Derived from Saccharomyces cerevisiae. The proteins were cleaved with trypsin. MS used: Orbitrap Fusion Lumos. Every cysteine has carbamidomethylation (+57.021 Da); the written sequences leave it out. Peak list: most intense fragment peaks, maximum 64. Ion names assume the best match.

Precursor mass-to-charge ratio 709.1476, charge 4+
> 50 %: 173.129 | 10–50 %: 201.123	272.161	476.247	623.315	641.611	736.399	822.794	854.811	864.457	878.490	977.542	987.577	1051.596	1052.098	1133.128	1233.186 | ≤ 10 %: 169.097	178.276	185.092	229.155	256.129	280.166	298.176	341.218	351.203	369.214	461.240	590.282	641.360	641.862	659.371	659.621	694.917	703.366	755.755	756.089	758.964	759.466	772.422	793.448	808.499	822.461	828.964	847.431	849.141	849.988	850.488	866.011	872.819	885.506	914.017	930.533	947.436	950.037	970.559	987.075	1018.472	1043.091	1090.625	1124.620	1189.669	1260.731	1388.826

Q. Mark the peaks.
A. int AP (169.097); a2 (173.129); int PS (185.092); b2 (201.123); int APS (256.129); b3 (272.161); int PSI-H2O (280.166); int PSI (298.176); a4 (341.218); b4-H2O (351.203); b4 (369.214); int PSIY (461.240); y5 (476.247); int PSIYE (590.282); y6 (623.315); y23^4 (641.360); y23^4 M+1 (641.611); y23^4 M+2 (641.862); y13^2 (694.917); int PSIYEL (703.366); y7 (736.399); y20^3 (755.755); y20^3 M+1 (756.089); y14^2 (758.964); y14^2 M+1 (759.466); y21^3 (793.448); y15^2 (808.499); y22^3 (822.461); y22^3 M+1 (822.794); y8-NH3 (847.431); y23^3 (854.811); y8 (864.457); y16^2 (866.011); y24^3 (878.490); y17^2 (930.533); y9 (977.542); y18^2 (987.075); y18^2 M+1 (987.577); y19-NH3^2 (1043.091); y19^2 (1051.596); y19^2 M+1 (1052.098); y10 (1090.625); y20-NH3^2 (1124.620); y20^2 (1133.128); y21^2 (1189.669); y22^2 (1233.186); y12 (1260.731); y13 (1388.826)

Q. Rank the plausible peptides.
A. SIAPSIYELEDVKKGILLQLFGGTNK
Posterior probability: 0.99